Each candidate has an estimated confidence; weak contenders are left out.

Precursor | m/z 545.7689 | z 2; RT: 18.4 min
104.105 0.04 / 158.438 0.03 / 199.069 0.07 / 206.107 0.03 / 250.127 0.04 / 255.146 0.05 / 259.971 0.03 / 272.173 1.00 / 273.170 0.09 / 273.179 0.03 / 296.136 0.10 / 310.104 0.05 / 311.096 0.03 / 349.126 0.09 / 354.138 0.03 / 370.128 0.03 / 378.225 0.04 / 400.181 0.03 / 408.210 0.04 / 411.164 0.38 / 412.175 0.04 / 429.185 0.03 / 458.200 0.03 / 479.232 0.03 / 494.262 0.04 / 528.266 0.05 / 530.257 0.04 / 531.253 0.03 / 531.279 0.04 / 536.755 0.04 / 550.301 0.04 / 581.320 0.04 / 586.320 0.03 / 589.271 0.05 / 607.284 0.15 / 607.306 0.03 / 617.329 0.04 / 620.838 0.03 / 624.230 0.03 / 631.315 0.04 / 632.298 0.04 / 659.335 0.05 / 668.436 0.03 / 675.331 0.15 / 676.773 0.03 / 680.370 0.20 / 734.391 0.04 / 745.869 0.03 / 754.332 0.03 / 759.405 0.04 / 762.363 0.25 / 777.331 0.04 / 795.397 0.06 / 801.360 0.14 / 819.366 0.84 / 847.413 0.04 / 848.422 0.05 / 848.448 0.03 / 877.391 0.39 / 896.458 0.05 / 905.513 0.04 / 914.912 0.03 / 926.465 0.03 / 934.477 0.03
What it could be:
1. [+57.0215]-HTDPVPDPR (prob. 70%)
2. H[+57.0215]TDPVPDPR (prob. 15%)
Precursor neutral mass: 1089.523 Da
Annotation for the first candidate: 272.17 y2, 819.37 b7, 411.16 b3, 680.37 y6, 607.28 b5, 801.36 b7-H2O, 296.14 b2, 795.40 y7, 255.15 y2-NH3, 589.27 b5-H2O, 896.46 y8

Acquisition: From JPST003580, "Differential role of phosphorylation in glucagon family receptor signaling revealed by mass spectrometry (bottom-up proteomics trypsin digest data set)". The material is from Homo sapiens. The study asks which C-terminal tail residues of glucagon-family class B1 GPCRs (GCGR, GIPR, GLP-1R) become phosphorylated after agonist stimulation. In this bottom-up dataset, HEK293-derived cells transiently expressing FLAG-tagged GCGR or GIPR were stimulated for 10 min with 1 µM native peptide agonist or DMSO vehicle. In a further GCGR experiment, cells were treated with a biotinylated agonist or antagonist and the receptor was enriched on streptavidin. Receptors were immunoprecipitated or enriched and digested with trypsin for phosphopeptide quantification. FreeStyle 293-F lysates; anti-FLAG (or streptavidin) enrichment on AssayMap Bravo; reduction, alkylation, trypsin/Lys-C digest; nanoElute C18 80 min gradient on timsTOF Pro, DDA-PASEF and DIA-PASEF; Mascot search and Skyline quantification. Sample details: strain: FreeStyle 293-F; material: cells; treatment: vehicle (DMSO); time: 10 min. The proteins underwent trypsin digestion.